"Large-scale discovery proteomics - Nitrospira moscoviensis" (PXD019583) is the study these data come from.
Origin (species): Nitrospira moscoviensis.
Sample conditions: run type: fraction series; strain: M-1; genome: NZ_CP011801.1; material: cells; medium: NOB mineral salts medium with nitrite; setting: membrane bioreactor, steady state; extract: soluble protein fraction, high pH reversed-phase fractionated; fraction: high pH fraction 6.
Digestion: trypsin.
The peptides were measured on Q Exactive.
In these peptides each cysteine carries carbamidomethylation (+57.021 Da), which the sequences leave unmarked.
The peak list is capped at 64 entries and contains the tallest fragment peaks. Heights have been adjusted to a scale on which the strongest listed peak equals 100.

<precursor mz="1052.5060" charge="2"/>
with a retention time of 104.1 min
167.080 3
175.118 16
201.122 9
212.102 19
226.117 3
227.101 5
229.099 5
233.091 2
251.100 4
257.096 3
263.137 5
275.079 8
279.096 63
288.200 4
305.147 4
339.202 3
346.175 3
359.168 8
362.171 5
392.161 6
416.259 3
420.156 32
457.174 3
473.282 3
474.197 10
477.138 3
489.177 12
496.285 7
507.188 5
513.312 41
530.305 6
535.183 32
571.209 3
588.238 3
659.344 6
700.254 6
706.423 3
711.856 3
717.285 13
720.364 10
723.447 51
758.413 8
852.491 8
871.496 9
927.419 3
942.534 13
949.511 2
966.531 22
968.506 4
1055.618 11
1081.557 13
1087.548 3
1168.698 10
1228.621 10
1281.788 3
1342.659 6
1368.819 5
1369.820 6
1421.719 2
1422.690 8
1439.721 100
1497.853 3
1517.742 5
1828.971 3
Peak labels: y1 +R at 175.118, y2 +I at 288.200, y3 +Q at 416.259, y4 +P at 513.312, y6 +PL at 723.447, y7 +E at 852.491, y8 +N at 966.531, y9 +D at 1081.557, y10 +F at 1228.621, y11 +N at 1342.659, y12 +P at 1439.721, y12 2+ at 720.364, y4-NH3 at 496.285, y6-NH3 at 706.423, y8-NH3 at 949.511, y12-H2O at 1421.719, y12-NH3 at 1422.690, y12-NH3 2+ at 711.856, internal-PN at 212.102, internal-PQ at 226.117, internal-EP at 227.101, internal-YD-CO at 251.100, internal-YD at 279.096, internal-LPQ at 339.202, internal-PNF at 359.168, internal-PNFD at 474.197, internal-PNFDN at 588.238
Assignment: CLYDIPNFDNEPLPQIR (0.99)
Chemical formula: C94H142N24O29S
Share of listed intensity explained: 62%
Bond coverage: 11 of 16
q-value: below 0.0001
Neutral mass: 2102.997 Da
Residues the ladder does not order: C1-I5, P12-L13